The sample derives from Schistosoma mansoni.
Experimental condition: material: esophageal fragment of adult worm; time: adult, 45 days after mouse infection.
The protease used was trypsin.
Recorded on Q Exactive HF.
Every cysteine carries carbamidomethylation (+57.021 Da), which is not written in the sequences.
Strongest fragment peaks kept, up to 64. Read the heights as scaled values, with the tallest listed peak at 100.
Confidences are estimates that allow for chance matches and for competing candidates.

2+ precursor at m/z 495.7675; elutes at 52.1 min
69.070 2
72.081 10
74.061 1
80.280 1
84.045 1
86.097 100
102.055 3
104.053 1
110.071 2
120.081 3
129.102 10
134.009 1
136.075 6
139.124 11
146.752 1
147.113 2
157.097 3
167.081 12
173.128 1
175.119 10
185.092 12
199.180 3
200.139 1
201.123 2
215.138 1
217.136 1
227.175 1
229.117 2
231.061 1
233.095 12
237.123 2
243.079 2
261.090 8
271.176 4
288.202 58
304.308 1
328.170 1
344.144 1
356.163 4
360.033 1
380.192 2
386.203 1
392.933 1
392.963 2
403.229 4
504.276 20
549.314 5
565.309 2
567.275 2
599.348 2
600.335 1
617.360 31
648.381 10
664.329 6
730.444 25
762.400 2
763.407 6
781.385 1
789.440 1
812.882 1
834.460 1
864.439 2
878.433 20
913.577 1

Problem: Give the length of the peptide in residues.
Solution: Residue count: 8.

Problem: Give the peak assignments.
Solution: Imm-T (74.06); Imm-E-18 (84.05); Imm-L/I (86.10); a1 (102.06); Imm-M (104.05); y1 (175.12); int. LL-28 (199.18); int. DI-28 (201.12); int. LT (215.14); int. LL (227.18); int. DI (229.12); a2 (233.10); b2-18 (243.08); b2 (261.09); y2-17 (271.18); y2 (288.20); b3-18 (356.16); y3-17 (386.20); y3 (403.23); y4 (504.28); y5-18 (599.35); y5-17 (600.34); y5 (617.36); y6 (730.44)

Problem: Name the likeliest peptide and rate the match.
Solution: EMLLTDIR, 99%
Likely co-fragmented peptide: EHLLLPSEINYR (3+), giving b3 (380.19); y4 (565.31); y6 (781.39); y7 (878.43)